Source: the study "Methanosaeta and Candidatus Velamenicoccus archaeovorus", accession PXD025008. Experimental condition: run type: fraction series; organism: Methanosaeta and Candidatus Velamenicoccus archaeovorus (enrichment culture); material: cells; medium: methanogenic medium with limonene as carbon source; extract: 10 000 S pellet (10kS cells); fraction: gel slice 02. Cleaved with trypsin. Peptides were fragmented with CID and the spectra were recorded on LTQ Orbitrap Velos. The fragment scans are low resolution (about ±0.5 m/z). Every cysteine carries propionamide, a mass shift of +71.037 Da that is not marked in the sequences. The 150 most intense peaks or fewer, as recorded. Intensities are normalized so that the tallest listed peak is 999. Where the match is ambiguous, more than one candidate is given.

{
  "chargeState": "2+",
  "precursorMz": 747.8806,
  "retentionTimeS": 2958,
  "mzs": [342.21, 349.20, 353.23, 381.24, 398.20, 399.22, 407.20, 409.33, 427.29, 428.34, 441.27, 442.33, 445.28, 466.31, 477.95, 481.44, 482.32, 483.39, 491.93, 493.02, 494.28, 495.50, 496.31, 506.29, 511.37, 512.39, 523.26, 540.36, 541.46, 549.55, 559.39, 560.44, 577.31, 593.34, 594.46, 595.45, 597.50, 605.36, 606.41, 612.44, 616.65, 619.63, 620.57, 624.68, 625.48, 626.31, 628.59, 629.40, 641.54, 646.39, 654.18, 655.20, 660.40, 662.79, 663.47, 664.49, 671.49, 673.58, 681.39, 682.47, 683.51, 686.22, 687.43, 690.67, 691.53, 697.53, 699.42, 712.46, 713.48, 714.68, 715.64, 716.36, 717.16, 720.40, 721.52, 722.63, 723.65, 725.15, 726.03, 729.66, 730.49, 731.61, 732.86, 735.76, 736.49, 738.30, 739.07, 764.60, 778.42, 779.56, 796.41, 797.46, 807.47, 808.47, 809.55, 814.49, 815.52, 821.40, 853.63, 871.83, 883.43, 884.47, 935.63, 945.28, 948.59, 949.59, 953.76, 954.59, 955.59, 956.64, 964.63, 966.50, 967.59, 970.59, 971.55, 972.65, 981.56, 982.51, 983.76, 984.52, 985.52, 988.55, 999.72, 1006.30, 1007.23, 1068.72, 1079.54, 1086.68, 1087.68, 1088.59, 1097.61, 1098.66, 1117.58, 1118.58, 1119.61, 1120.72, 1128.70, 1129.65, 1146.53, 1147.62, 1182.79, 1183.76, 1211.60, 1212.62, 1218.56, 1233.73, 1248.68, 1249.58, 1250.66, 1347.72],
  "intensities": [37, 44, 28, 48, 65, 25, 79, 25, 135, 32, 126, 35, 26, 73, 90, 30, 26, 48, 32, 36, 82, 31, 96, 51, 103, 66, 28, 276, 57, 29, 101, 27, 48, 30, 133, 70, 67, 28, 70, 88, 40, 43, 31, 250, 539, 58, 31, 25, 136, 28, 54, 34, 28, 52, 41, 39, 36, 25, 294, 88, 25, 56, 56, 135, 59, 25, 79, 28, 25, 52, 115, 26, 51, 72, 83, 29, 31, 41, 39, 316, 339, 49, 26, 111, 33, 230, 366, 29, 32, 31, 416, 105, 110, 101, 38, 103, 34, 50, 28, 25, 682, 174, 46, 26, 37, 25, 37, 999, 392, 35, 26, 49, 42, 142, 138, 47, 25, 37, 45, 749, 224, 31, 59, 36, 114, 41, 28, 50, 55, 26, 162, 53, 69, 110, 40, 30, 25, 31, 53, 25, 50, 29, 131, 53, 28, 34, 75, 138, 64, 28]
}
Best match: LGINLTSDGQFSSR [99%]
Chemical formula: C63H103N19O23 | Calculated mass: 1493.7474 Da | Precursor error: -0.5 ppm | Matched intensity: 35% | Stretches of unproven order: L1-I3, G9-Q10, S13-R14
Matched peaks: 349.20 = y3; 381.24 = b4-NH3; 398.20 = b4; 399.22 = b4 iso1; 483.39 = a5; 494.28 = b5-NH3; 496.31 = y4; 511.37 = b5; 540.36 = y10-H2O++; 594.46 = b6-H2O; 612.44 = b6; 681.39 = y6; 699.42 = b7; 739.07 = prec-H2O++; 778.42 = y7-H2O; 796.41 = y7; 814.49 = b8; 815.52 = b8 iso1; 883.43 = y8; 884.47 = y8 iso1; 966.50 = y9-H2O; 981.56 = b10-H2O; 982.51 = b10-NH3; 984.52 = y9; 985.52 = y9 iso1; 1079.54 = y10-H2O; 1097.61 = y10; 1098.66 = y10 iso1; 1128.70 = b11-H2O; 1129.65 = b11-NH3; 1211.60 = y11; 1212.62 = y11 iso1; 1233.73 = b12